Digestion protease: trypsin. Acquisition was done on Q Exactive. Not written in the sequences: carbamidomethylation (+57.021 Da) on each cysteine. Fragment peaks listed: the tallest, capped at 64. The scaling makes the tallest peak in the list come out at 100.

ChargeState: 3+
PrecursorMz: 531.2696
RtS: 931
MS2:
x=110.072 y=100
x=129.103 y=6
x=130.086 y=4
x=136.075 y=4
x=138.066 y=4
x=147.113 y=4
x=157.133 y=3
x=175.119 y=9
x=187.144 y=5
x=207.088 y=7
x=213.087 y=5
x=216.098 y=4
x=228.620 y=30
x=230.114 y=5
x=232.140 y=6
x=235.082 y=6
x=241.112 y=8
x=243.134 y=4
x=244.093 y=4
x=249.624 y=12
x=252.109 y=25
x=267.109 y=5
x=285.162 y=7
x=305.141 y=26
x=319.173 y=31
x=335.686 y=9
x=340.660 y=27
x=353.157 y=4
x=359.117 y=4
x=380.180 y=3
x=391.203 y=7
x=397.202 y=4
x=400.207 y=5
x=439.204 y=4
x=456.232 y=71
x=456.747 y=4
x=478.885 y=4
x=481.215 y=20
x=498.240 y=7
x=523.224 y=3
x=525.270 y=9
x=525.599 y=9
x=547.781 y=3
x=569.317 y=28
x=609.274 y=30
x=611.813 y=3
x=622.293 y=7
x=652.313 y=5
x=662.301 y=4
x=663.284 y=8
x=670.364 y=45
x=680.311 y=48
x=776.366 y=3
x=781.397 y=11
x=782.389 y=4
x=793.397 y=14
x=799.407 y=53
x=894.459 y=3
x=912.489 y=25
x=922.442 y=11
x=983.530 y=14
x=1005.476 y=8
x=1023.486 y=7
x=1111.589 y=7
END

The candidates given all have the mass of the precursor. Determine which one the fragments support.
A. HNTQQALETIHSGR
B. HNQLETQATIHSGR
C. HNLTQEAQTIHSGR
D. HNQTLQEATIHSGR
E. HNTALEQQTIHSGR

The answer is A. Matches (b and y ions) = 27 for A, 14 for B, 12 for C, 16 for D and 13 for E.

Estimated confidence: 0.99
Fragment assignments:
m/z 175.119: y1+
m/z 232.140: y2+
m/z 319.173: y3+
m/z 456.232: y4+
m/z 228.620: y4++
m/z 569.317: y5+
m/z 285.162: y5++
m/z 670.364: y6+
m/z 335.686: y6++
m/z 799.407: y7+
m/z 400.207: y7++
m/z 912.489: y8+
m/z 456.747: y8++
m/z 983.530: y9+
m/z 1111.589: y10+
m/z 252.109: b2+
m/z 353.157: b3+
m/z 481.215: b4+
m/z 241.112: b4++
m/z 609.274: b5+
m/z 305.141: b5++
m/z 680.311: b6+
m/z 340.660: b6++
m/z 793.397: b7+
m/z 397.202: b7++
m/z 922.442: b8+
m/z 1023.486: b9+
m/z 439.204: y4-NH3+
m/z 781.397: y7-H2O+
m/z 391.203: y7-H2O++
m/z 547.781: y10-NH3++
m/z 611.813: y11-NH3++
m/z 235.082: b2-NH3+
m/z 662.301: b6-H2O+
m/z 663.284: b6-NH3+
m/z 776.366: b7-NH3+
m/z 1005.476: b9-H2O+
m/z 652.313: a6+
m/z 525.270: precursor-H2O+++
m/z 525.599: precursor-NH3+++
m/z 216.098: internal-NT
m/z 230.114: internal-TQ
m/z 243.134: internal-LE
m/z 110.072: immonium H
m/z 782.389: y7-H2O+ iso1